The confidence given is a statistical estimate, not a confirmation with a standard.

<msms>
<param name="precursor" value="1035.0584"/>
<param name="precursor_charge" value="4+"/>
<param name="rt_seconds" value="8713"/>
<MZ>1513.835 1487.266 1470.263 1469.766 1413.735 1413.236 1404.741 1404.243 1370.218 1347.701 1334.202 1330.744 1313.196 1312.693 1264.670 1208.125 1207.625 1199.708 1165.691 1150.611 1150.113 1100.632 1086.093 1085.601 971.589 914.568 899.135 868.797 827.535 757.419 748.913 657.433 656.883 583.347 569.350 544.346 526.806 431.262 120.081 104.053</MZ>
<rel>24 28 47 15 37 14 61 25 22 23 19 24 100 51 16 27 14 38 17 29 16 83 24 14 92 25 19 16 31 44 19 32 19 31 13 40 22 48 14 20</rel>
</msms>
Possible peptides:
  VRKPVNVQMLFSNPLDEPVRDC(cam)VLMVEGSGLLLGNLK	90%
PTMs: carbamidomethylation on C22
Formula: C182H306N50O53S3
Calculated monoisotopic mass: 4136.1948 Da
Error: +2.3 ppm
Cleavages seen: 17 of 36
Precursor neutral mass: 4136.204 Da
Peak annotations: 431.262 (y4), 544.346 (y5), 657.433 (y6), 827.535 (y8), 914.568 (y9), 971.589 (y10), 1100.632 (y11), 1199.708 (y12), 1330.744 (y13), 1085.601 (y20^2+), 1150.113 (y21^2+), 1207.625 (y22^2+), 1312.693 (y24^2+), 1413.236 (y26^2+), 526.806 (b9^2+), 1165.691 (b10), 583.347 (b10^2+), 656.883 (b11^2+), 1513.835 (b13), 757.419 (b13^2+), 1347.701 (b23^2+), 1404.243 (b24^2+), 1469.766 (b25^2+), 120.081 (b2-17^2+), 748.913 (b13-17^2+), 104.053 (immonium M), 1086.093 (y20^2+ 13C), 1150.611 (y21^2+ 13C), 1208.125 (y22^2+ 13C), 1313.196 (y24^2+ 13C), 1404.741 (b24^2+ 13C), 1413.735 (y26^2+ 13C), 1470.263 (b25^2+ 13C)

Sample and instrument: The sample was sourced from Homo sapiens. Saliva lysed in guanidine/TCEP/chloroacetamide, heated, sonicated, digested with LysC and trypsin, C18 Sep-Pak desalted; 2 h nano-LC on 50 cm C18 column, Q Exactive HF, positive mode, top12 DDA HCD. Enzyme: trypsin. Ions fragmented via HCD.